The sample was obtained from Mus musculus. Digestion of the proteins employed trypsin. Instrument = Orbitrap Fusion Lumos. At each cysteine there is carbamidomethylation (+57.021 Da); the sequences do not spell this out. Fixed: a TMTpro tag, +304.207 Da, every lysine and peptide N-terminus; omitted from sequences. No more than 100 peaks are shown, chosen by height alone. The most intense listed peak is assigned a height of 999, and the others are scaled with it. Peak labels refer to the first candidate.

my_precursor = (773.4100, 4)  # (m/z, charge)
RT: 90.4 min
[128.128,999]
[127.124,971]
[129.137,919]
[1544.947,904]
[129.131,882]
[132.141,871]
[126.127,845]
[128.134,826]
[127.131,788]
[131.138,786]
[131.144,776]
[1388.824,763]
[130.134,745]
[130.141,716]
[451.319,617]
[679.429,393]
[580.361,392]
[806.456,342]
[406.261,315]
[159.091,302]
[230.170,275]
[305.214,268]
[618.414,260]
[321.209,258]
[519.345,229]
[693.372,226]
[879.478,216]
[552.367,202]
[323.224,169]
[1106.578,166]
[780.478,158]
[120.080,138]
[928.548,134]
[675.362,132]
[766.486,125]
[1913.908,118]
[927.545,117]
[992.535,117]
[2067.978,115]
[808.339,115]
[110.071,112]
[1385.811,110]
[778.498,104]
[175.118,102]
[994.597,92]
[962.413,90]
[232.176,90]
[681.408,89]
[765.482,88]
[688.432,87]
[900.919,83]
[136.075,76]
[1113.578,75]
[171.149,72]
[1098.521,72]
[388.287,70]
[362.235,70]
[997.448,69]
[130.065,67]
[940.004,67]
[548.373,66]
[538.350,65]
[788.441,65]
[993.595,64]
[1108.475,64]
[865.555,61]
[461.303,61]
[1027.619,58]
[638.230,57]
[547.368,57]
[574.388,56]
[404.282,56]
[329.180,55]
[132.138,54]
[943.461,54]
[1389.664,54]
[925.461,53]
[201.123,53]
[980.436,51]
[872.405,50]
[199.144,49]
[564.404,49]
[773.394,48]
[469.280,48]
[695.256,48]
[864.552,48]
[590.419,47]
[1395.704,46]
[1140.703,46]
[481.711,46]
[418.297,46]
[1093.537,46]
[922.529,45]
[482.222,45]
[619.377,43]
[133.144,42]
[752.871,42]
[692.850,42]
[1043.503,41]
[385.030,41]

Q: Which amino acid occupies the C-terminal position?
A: Lysine, symbol K.

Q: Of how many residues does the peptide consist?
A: Number of residues: 23.

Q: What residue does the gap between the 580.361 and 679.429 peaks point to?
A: Taking the difference yields 99.068, in agreement with valine (V), residue mass 99.068.

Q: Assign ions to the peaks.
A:
- 451.319: y1
- 580.361: y2
- 679.429: y3
- 778.498: y4
- 362.235: b1
- 693.372: b4
- 806.456: b5
- 992.535: b6
- 1106.578: b7
- 872.405: b13++
- 900.919: b14++
- 1913.908: b15
- 1043.503: b17++
- 675.362: b4-H2O
- 788.441: b5-H2O
- 2067.978: b17-H2O
- 1098.521: b18-H2O++
- 329.180: int(TQV)
- 638.230: int(PGCDHA)
- 110.071: imm H
- 159.091: imm W
- 305.214: tag ion
- 126.127: reporter
- 127.124: reporter
- 127.131: reporter
- 128.128: reporter
- 128.134: reporter
- 129.131: reporter
- 129.137: reporter
- 130.134: reporter
- 130.141: reporter
- 131.138: reporter
- 131.144: reporter
- 132.138: reporter
- 132.141: reporter
- 133.144: reporter

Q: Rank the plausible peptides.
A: GETTLWNPGCDHAGIATQVVVEK (very high)
Likely also present: TIVFVETK/2 at m/z 772.98, with b2 519.345, y2 552.367, b3 618.414, y3 681.408, b4 765.482, y4 780.478, b5 864.552, y5 927.545, b6 993.595